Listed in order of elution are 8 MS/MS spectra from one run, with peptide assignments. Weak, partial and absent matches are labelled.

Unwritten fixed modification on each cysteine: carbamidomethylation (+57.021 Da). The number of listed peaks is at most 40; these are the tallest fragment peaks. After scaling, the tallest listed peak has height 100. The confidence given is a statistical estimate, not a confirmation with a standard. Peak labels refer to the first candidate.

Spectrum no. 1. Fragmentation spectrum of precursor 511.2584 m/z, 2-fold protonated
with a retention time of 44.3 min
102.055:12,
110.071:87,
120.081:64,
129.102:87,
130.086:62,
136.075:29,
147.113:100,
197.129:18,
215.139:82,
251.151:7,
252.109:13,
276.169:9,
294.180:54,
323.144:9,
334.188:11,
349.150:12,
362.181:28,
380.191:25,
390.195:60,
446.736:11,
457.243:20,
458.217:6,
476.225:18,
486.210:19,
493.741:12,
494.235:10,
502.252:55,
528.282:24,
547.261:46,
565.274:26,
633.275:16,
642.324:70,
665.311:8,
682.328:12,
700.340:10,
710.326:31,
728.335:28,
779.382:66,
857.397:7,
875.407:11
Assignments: {"102.055": "a1", "110.071": "imm. H", "120.081": "imm. F", "129.102": "y1-H2O", "130.086": "y1-NH3", "136.075": "imm. Y", "147.113": "y1", "215.139": "a2", "251.151": "LH internal", "252.109": "HN internal", "276.169": "y2-H2O", "294.180": "y2", "323.144": "HNA internal", "349.150": "NAY internal", "362.181": "b3-H2O", "380.191": "b3", "390.195": "y6++", "446.736": "y7++", "457.243": "y3", "476.225": "b4-H2O", "486.210": "HNAY internal", "494.235": "b4", "502.252": "prec-H2O++", "528.282": "y4", "547.261": "b5-H2O", "565.274": "b5", "642.324": "y5", "700.340": "a6", "710.326": "b6-H2O", "728.335": "b6", "779.382": "y6", "857.397": "b7-H2O", "875.407": "b7"}
Matches:
#1 ELHNAYFK 99%

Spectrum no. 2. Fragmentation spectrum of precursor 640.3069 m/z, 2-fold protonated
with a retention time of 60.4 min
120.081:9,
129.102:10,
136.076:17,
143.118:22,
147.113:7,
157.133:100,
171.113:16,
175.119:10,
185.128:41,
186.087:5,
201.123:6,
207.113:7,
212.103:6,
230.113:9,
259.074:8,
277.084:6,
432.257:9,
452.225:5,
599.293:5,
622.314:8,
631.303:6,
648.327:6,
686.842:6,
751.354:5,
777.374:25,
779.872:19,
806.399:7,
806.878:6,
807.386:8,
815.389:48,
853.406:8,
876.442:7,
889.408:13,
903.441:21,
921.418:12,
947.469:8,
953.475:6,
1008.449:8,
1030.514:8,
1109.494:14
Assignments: {"129.102": "y1-H2O", "143.118": "a2", "147.113": "y1", "171.113": "b2", "631.303": "prec-H2O++", "921.418": "y8", "1008.449": "y9", "1109.494": "y10"}
Matches:
#1 AVTSGM[+15.9949]NPMDLK 50%
#2 AVTSGMNPM[+15.9949]DLK 40%

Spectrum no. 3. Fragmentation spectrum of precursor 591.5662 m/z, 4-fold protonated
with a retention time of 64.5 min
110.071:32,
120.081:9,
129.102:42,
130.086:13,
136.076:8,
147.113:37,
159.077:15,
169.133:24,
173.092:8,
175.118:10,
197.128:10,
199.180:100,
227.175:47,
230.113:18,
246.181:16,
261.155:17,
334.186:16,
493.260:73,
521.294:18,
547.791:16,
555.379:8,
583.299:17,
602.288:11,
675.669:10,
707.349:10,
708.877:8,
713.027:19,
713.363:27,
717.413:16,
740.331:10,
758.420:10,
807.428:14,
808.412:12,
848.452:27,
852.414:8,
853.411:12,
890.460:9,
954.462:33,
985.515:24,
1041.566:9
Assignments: {"110.071": "imm. H", "129.102": "y1-H2O", "130.086": "y1-NH3", "147.113": "y1", "199.180": "a2", "227.175": "b2", "246.181": "y2", "521.294": "y9++", "555.379": "y5", "713.027": "y20+++", "713.363": "y20+++ M+1", "807.428": "y15++", "1041.566": "y9"}
Matches:
#1 ILIDASHANSGKDPM[+15.9949]NQPLVVK 90%

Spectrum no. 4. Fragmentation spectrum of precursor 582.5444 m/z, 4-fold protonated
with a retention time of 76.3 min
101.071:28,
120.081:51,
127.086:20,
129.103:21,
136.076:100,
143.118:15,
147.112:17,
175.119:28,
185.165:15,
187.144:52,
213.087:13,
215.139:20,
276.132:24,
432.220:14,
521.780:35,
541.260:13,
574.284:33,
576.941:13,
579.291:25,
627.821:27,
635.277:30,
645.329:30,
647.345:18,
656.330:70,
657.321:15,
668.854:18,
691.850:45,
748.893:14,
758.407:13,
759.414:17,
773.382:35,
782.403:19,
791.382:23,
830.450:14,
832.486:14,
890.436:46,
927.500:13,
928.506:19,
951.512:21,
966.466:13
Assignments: {"101.071": "imm. Q", "120.081": "imm. F", "136.076": "imm. Y", "175.119": "y1", "187.144": "a2", "213.087": "PD internal", "215.139": "b2", "521.780": "y9++", "541.260": "b5", "579.291": "y10++", "627.821": "y11++", "656.330": "y12++", "691.850": "y13++", "773.382": "y14++", "782.403": "b7"}
Matches:
#1 TLNPDLQYAGPDGAAFEVHRR 90%

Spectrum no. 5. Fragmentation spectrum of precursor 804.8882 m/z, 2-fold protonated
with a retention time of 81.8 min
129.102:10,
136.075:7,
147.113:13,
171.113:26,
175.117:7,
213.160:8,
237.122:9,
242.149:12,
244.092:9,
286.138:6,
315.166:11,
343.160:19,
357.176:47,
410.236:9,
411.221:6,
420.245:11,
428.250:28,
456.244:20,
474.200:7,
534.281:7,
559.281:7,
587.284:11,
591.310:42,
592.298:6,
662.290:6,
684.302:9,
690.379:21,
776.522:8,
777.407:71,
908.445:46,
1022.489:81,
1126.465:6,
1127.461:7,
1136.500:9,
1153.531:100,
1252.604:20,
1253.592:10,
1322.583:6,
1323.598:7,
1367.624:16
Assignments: {"129.102": "y1-H2O", "147.113": "y1", "171.113": "b2", "242.149": "b3", "244.092": "GAD internal", "286.138": "ADV internal", "343.160": "GADV internal", "357.176": "b4", "420.245": "y4", "428.250": "a5", "456.244": "b5", "534.281": "y5", "587.284": "b6", "591.310": "y6", "684.302": "b7-NH3", "690.379": "y7", "777.407": "y8", "908.445": "y9", "1022.489": "y10", "1136.500": "y11-NH3", "1153.531": "y11", "1252.604": "y12", "1367.624": "y13"}
Matches:
#1 LGADVMNMSVGNSSVK 99%

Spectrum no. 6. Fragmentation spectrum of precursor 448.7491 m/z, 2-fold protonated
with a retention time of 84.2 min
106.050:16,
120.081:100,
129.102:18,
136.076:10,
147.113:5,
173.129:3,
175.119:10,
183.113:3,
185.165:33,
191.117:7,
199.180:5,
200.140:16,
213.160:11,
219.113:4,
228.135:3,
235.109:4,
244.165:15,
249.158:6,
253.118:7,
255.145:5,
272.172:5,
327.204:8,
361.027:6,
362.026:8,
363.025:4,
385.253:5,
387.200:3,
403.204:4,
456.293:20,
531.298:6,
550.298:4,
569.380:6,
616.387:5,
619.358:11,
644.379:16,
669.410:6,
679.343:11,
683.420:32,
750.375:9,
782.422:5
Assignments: {"106.050": "y1", "120.081": "imm. F", "235.109": "y2-H2O", "253.118": "y2", "403.204": "LSAM internal", "531.298": "b5", "616.387": "a6", "644.379": "b6", "750.375": "y7-H2O"}
Matches:
#1 KLSAMLFS 90%

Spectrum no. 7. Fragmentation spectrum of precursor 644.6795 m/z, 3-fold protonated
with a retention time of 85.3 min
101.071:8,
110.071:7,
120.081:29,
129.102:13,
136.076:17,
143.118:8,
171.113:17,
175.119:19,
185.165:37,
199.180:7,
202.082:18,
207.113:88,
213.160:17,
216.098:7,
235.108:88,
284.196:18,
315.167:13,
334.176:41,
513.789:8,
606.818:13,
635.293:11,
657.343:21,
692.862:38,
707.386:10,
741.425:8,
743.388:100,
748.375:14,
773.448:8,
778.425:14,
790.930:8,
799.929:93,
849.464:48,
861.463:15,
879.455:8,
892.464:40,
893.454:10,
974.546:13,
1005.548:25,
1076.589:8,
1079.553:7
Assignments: {"120.081": "imm. F", "175.119": "y1", "185.165": "VL-CO internal", "207.113": "a2", "213.160": "VL internal", "235.108": "b2", "334.176": "b3", "513.789": "y9++", "606.818": "y11++", "657.343": "y12++", "692.862": "y13++", "741.425": "y7", "743.388": "y14++", "790.930": "y15-H2O++", "799.929": "y15++", "849.464": "y16++", "879.455": "b17++"}
Matches:
#1 SFVLTATGEERPEGIGLR 99%
Probably mixed in: VAILNANYIAAR [z=2] - b2 171.113, b3 284.196, y6 707.386, y7 778.425, y8 892.464, y9 1005.548

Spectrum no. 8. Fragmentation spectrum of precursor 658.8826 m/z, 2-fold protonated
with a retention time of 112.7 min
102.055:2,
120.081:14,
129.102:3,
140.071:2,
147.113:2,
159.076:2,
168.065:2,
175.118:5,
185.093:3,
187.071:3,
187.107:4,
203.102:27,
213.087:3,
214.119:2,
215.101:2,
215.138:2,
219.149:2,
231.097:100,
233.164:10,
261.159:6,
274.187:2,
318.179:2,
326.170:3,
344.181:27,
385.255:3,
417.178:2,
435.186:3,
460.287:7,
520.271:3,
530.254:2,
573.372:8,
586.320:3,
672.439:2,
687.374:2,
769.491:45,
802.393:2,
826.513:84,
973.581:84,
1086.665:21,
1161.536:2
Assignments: {"102.055": "imm. E", "120.081": "imm. F", "175.118": "y1", "187.107": "SV internal", "203.102": "a2", "213.087": "b2-H2O", "231.097": "b2", "233.164": "IF-CO internal", "261.159": "IF internal", "274.187": "y2", "318.179": "IFG internal", "326.170": "b3-H2O", "344.181": "b3", "460.287": "y4", "573.372": "y5", "672.439": "y6", "769.491": "y7", "826.513": "y8", "973.581": "y9", "1086.665": "y10"}
Matches:
#1 TEIFGPVLSVVR 99%

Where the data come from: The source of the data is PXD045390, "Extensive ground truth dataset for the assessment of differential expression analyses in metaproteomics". The digestion used trypsin. For these measurements the instrument was Orbitrap Exploris 480 and fragmentation was done by HCD.